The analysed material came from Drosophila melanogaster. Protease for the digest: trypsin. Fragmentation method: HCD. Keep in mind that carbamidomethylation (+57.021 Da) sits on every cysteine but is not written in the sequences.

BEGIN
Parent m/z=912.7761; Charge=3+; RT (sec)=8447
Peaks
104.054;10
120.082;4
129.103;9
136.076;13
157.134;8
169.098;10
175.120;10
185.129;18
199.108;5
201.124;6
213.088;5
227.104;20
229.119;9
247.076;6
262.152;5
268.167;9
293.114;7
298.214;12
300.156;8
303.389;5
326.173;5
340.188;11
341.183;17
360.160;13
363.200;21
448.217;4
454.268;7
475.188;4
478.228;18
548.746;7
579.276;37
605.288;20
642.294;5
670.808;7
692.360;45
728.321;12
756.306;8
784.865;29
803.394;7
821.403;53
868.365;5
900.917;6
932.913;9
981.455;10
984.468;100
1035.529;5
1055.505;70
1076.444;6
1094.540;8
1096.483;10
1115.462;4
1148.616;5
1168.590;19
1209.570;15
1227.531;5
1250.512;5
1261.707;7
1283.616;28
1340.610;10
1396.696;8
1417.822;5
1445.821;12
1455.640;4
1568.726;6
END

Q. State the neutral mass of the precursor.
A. That works out to 2735.306 Da: (m/z − 1.00728) × 3.

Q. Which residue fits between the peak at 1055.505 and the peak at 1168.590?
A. Spacing 113.085 -> leucine or isoleucine (L/I), residue mass 113.084.

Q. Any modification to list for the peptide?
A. No, nothing to report.

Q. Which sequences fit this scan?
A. LPDKPGDEELDMLDLAYELTDTSR
Confidence: 99%
Alternative assignments: none

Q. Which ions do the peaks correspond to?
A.
y(8)	984.468
y(9)	1055.505
y(7)	821.403
y(6)	692.360
y(5)	579.276
b(14)++	784.865
y(11)	1283.616
y(3)	363.200
b(11)++	605.288
y(10)	1168.590
y(4)	478.228
internal LA	185.129
internal PDK	341.183
b(11)	1209.570
immonium Y	136.076
internal LDM	360.160
y(1)	175.120
b(12)	1340.610
immonium M	104.054
b(9)	981.455
internal LD	229.119
b(10)	1094.540
internal LA-CO	157.134
y(12)	1396.696
internal DLA	300.156
b(12)++	670.808
b(4)	454.268
internal YE	293.114
y(7)-H2O	803.394
internal DM	247.076
b(14)	1568.726
internal LD-CO	201.124
b(3)	326.173
internal PD	213.088
y(2)	262.152
internal DMLD	475.188

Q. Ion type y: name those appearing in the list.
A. y1, y2, y3, y4, y5, y6, y7, y8, y9, y10, y11 and y12.

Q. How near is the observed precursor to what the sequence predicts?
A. m/z calculated: 912.7689. Resulting error: +7.9 ppm.

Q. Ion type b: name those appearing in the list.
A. b3, b4, b9, b10, b11, b12 and b14.